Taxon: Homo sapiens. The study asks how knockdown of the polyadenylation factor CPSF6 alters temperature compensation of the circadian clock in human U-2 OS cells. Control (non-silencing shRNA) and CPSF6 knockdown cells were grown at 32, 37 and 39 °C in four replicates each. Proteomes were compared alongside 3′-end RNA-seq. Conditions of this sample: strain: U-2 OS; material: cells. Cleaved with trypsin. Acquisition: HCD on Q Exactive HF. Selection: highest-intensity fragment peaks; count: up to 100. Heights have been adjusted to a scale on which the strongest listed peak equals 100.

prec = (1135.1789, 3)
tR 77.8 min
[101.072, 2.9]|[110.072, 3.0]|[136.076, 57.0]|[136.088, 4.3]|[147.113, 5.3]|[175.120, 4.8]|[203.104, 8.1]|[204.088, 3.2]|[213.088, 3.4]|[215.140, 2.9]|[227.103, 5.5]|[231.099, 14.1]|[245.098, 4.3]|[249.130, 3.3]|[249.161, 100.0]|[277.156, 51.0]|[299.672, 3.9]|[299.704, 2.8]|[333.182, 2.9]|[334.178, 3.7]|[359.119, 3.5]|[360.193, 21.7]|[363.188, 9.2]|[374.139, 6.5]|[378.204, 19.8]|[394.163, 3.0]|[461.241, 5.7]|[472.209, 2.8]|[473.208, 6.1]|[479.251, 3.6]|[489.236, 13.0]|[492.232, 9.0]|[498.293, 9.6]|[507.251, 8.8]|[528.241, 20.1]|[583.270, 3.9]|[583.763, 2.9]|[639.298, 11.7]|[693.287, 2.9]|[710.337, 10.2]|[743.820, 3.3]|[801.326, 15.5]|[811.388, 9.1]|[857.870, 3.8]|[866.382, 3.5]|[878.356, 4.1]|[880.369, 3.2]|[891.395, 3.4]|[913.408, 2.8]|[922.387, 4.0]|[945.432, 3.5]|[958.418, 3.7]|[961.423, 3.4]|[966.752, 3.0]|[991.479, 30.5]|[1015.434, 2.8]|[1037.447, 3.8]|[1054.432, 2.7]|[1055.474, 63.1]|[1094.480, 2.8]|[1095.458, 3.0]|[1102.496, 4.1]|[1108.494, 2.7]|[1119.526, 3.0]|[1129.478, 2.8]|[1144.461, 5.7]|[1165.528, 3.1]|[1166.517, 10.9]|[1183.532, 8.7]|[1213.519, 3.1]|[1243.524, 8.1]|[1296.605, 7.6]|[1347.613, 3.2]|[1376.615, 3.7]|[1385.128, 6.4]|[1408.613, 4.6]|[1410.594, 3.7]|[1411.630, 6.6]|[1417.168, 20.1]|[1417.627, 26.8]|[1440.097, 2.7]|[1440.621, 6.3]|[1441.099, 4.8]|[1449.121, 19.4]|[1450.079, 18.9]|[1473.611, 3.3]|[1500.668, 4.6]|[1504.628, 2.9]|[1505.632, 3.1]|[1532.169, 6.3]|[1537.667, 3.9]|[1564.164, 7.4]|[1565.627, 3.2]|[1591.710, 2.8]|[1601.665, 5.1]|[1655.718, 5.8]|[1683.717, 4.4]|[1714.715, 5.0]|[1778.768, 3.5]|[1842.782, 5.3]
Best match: YITEPEM[Oxidation]VFEEHEVNEDIQPM[Oxidation]TAFESEK [very strong]
Elemental formula: C148H219N33O55S2
Fragment matches:
immonium Q: 101.072
immonium H: 110.072
immonium Y: 136.076
y1: 147.113
int TE-CO: 203.104
int TE-H2O: 213.088
int IT: 215.140
int EP: 227.103
int TE: 231.099
int PM[Oxidation]: 245.098
a2: 249.161
b2: 277.156
int NED: 359.119
b3-H2O: 360.193
y3: 363.188
int PEM[Oxidation]: 374.139
b3: 378.204
int PEM[Oxidation]V: 473.208
a4: 479.251
b4-H2O: 489.236
y4: 492.232
b4: 507.251
y9++: 528.241
y10-H2O++: 583.270
y10-NH3++: 583.763
y5: 639.298
int PM[Oxidation]TAFE: 693.287
y6: 710.337
y7: 811.388
b14-H2O++: 866.382
b7: 880.369
y8: 958.418
b8-H2O: 961.423
y9-CH4SO: 991.479
b17++: 1054.432
y9: 1055.474
b9-H2O: 1108.494
p-NH3+++: 1129.478
y10-H2O: 1165.528
y10-NH3: 1166.517
y10: 1183.532
y11: 1296.605
y12: 1411.630
y24-NH3++: 1440.621
y24++: 1449.121
y25-H2O++: 1504.628
y26-CH4SO++: 1532.169
y26++: 1564.164